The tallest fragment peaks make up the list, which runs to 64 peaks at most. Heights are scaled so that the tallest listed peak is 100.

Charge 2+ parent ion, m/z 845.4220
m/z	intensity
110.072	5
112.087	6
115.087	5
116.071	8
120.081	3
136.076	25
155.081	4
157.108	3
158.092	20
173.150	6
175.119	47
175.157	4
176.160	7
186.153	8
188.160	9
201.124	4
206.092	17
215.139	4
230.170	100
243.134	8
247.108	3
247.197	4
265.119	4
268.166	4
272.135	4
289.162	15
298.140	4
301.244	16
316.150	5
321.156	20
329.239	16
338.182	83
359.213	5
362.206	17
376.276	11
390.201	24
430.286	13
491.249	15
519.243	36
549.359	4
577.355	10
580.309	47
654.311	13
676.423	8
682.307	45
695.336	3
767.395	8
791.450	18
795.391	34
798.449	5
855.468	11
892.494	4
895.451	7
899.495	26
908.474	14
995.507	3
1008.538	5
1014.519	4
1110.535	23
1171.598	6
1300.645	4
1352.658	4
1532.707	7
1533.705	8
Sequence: (+229.16)-C(+57.02)Q(+0.98)YILSDLEYR, probability 99%
Chemical formula: C72[13C]4H117N16[15N]O24S
Mass error: +0.7 ppm
Share of listed intensity explained: 70%
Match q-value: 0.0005
Protein match: Nebulin (Neb, A0A571BF58)
Protein positions: 5283-5293
Species: Mus musculus
Measured neutral mass: 1688.829 Da
Residues whose order the peaks leave open: L8-E9
Ion assignments: [(175.119, "y1"), (338.182, "y2"), (580.309, "y4"), (695.336, "y5"), (895.451, "y7"), (1008.538, "y8"), (1171.598, "y9"), (1300.645, "y10"), (390.201, "b1"), (519.243, "b2"), (682.307, "b3"), (795.391, "b4"), (908.474, "b5"), (995.507, "b6"), (1110.535, "b7"), (1352.658, "b9"), (157.108, "y1-H2O"), (158.092, "y1-NH3"), (321.156, "y2-NH3"), (362.206, "a1"), (491.249, "a2"), (654.311, "a3"), (767.395, "a4"), (201.124, "internal LS"), (215.139, "internal LE-CO"), (243.134, "internal LE"), (298.140, "internal LSD-H2O"), (316.150, "internal LSD"), (112.087, "imm R-NH3"), (136.076, "imm Y"), (230.170, "whole tag")]

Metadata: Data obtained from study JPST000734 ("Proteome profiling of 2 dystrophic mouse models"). Organism: Mus musculus. Sample details: strain: C57BL/6 background; material: tibialis anterior muscle; health: mixed: healthy and Duchenne muscular dystrophy models; time: 16 weeks of age; multiplexed genotypes: wild type, mdx, mdx52 (3 mice each); fraction: IEF fraction 23. The digesting enzyme was trypsin. Spectra were acquired by HCD fragmentation; the instrument was Q Exactive.